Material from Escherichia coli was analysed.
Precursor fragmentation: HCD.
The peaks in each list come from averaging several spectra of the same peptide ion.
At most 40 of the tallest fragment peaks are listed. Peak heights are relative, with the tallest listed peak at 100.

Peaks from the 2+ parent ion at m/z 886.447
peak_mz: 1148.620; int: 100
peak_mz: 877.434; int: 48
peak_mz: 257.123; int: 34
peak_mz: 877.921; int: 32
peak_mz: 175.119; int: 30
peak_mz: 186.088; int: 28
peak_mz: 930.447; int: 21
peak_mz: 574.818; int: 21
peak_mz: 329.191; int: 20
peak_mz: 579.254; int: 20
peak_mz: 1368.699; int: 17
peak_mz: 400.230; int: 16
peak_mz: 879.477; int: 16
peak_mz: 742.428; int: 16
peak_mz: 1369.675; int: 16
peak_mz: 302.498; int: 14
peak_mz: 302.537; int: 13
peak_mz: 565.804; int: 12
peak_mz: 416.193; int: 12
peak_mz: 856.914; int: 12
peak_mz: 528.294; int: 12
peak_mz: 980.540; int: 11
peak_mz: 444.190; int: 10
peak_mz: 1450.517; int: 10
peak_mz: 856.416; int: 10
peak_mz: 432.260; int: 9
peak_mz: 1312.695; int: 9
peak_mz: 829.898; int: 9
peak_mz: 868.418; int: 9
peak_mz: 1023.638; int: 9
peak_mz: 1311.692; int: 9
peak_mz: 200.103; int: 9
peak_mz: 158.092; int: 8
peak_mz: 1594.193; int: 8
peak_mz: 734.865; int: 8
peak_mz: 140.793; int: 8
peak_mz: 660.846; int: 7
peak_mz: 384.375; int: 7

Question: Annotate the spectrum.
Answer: 175.12 is y1 +R, 329.19 is y3 +PG, 400.23 is y4 +A, 528.29 is y5 +Q, 742.43 is y7 +TI, 879.48 is y8 +H, 980.54 is y9 +T, 1148.62 is y11 +PA, 574.82 is y11 2+, 1311.69 is y12 +Y, 1368.70 is y13 +G, 186.09 is b2 +AN, 257.12 is b3 +A, 565.80 is y11-H2O 2+, 444.19 is b5-NH3, 158.09 is a2, 877.43 is p-H2O 2+, 877.92 is p-NH3 2+, 200.10 is internal QA, 1312.70 is y12 13C

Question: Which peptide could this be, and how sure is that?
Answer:
1) ANAFGYPATHTIQAPGR, confident, 99%

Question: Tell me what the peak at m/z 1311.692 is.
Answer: m/z 1311.692, ion y12, the last 12 residues (YPATHTIQAPGR), charge 1+.